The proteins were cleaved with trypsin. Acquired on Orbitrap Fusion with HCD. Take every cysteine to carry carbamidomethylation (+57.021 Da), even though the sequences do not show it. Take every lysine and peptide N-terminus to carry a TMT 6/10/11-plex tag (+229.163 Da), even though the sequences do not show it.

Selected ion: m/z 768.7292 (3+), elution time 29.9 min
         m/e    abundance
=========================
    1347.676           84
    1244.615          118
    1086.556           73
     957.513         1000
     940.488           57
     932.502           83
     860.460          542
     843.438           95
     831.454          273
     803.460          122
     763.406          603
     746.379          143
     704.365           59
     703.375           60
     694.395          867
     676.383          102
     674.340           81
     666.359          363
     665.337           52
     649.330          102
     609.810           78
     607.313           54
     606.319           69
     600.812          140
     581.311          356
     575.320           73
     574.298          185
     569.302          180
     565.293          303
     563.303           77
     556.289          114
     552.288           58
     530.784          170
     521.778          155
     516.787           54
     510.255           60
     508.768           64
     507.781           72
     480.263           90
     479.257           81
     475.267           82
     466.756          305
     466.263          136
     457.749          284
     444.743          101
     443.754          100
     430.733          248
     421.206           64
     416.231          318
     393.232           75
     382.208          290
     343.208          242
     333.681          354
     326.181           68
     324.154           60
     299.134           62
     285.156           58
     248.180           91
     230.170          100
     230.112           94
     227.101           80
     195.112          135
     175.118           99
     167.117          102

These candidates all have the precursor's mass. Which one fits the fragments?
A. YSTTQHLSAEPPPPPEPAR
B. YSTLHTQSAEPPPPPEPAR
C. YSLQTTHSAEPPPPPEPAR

B = YSTLHTQSAEPPPPPEPAR. Count of matched b and y ions: 22 for A, 26 for B and 21 for C.

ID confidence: high
Labelled peaks: 167.117 [int. PP-28], 175.118 [y1], 195.112 [int. PP], 227.101 [int. EP], 230.112 [int. TQ], 230.170 [intact tag], 285.156 [y5(2+)], 324.154 [int. EPP], 326.181 [y3-17], 333.681 [y6(2+)], 343.208 [y3], 382.208 [y7(2+)], 393.232 [b1], 416.231 [b5(2+)], 421.206 [int. EPPP], 430.733 [y8(2+)], 457.749 [b6-18(2+)], 466.756 [b6(2+)], 479.257 [y9(2+)], 480.263 [b2], 521.778 [b7-18(2+)], 530.784 [b7(2+)], 563.303 [b3-18], 565.293 [b8-18(2+)], 569.302 [y5], 574.298 [b8(2+)], 581.311 [b3], 600.812 [b9-18(2+)], 649.330 [y6-17], 665.337 [b10-18(2+)], 666.359 [y6], 674.340 [b10(2+)], 676.383 [b4-18], 694.395 [b4], 746.379 [y7-17], 763.406 [y7], 803.460 [a5], 831.454 [b5], 843.438 [y8-17], 860.460 [y8], 932.502 [b6], 940.488 [y9-17], 957.513 [y9], 1086.556 [y10], 1244.615 [y12], 1347.676 [b10]